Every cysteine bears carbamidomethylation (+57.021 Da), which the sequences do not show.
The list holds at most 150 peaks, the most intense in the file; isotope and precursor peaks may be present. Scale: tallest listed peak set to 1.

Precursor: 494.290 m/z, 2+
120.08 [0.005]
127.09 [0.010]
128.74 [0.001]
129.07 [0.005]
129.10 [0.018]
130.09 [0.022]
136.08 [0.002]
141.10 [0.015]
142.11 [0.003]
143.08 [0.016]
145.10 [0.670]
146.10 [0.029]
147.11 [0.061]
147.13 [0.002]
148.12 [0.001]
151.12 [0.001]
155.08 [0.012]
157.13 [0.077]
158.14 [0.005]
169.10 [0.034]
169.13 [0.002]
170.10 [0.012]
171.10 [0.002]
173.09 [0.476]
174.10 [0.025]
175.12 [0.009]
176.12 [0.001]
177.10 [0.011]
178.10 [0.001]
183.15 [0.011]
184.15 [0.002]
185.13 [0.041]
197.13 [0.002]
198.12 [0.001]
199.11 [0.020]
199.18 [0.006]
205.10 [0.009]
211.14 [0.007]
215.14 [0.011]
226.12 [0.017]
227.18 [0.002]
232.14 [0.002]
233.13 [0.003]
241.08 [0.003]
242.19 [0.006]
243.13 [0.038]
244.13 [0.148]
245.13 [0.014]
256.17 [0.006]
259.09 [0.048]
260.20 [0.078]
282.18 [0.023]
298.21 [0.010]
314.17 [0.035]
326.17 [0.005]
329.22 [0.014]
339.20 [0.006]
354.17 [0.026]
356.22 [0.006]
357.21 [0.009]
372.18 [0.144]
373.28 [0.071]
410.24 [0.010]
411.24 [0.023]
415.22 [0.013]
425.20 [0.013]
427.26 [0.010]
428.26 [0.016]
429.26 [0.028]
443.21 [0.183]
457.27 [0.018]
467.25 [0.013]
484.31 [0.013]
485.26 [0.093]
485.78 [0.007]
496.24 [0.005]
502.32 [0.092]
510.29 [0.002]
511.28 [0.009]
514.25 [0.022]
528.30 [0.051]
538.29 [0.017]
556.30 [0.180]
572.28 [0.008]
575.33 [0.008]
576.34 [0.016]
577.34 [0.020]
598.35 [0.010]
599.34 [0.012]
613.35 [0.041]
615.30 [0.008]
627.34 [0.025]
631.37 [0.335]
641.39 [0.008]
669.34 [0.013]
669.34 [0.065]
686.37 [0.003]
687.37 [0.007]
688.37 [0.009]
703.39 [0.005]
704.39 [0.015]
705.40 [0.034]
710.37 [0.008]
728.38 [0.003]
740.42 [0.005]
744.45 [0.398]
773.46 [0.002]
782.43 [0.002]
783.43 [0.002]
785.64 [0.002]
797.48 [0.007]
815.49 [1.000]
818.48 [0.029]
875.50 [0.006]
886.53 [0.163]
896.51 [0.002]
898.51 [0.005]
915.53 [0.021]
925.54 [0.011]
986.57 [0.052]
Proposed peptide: TAAIEELIK
Confidence: 0.99
Mods: none
Monoisotopic mass: 986.5648 Da
Explained intensity: 81%
Taxon: Trichoplusia ni
Measured neutral mass: 986.565 Da
Labelled peaks: 815.49 is y7, 145.10 is a2, 173.09 is b2, 744.45 is y6, 631.37 is y5, 443.21 is internal AIEE, 886.53 is y8, 244.13 is b3, 372.18 is internal IEE, 485.26 is internal IEEL, 502.32 is y4, 260.20 is y2, 157.13 is internal AI-CO, 373.28 is y3, 147.11 is y1, 259.09 is internal EE, 185.13 is internal AI, 613.35 is y5-H2O, 243.13 is internal IE, 314.17 is internal AIE, 146.10 is a2 isotope, 354.17 is internal IEE-H2O, 174.10 is b2 isotope, 130.09 is y1-NH3, 129.10 is y1-H2O, 226.12 is b3-H2O, 143.08 is internal AA, 329.22 is a4, 245.13 is b3 isotope, 484.31 is y4-H2O, 155.08 is b2-H2O, 215.14 is internal IE-CO, 357.21 is b4, 615.30 is b6, 710.37 is b7-H2O, 797.48 is y7-H2O, 356.22 is internal ELI, 242.19 is y2-H2O, 339.20 is b4-H2O, 199.18 is internal LI-CO, 256.17 is internal AAI, 158.14 is internal AI-CO isotope, 241.08 is internal EE-H2O, 728.38 is b7, 227.18 is internal LI, 148.12 is y1 isotope

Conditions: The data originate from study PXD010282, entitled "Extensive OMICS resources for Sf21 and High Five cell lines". The study's record names Spodoptera frugiperda and Trichoplusia ni. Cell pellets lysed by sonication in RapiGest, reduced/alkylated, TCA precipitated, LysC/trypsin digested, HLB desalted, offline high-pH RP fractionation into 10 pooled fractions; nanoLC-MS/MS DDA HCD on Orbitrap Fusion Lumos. Recorded for this sample: strain: High Five; material: cells; extract: tryptic peptides, high pH reversed-phase prefractionated; method: MaxQuant Andromeda peak list, HCD FTMS. Cleaved with trypsin. Fragment m/z values are singly charged equivalents where a charge could be assigned, and as recorded otherwise.